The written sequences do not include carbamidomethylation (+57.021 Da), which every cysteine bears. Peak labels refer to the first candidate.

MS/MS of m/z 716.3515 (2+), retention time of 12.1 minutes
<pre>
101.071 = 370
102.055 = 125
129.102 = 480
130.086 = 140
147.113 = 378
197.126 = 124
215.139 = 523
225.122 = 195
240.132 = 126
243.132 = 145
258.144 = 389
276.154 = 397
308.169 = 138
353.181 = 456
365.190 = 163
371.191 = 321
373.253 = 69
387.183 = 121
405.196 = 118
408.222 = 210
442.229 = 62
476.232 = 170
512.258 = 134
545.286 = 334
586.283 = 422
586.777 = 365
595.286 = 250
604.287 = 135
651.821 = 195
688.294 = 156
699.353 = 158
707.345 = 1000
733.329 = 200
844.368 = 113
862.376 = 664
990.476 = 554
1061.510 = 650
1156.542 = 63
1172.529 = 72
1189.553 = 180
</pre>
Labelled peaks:
101.071,immonium Q
102.055,a1
129.102,y1-18
130.086,y1-17
147.113,y1
215.139,a2
225.122,b2-18
243.132,b2
258.144,y2-18
276.154,y2
353.181,b3-18
371.191,b3
387.183,y3-18
405.196,y3
442.229,b4
476.232,y4
586.283,y5-18
586.777,y10-17(2+)
595.286,y10(2+)
604.287,y5
651.821,y11(2+)
707.345,parent-18(2+)
733.329,y6
844.368,y7-18
862.376,y7
990.476,y8
1061.510,y9
1156.542,b10
1172.529,y10-17
1189.553,y10
Peptide call: ELQAKEEQAEEK - 99%
Modified residues: none
Precursor mass error: -0.3 ppm
Bonds covered: 11 of 11
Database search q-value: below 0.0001
Residues whose order the peaks leave open: none

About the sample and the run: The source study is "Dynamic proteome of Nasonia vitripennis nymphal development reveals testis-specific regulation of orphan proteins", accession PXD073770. The sample is from Nasonia vitripennis. The digest was prepared with trypsin. Instrument of acquisition: Q Exactive HF.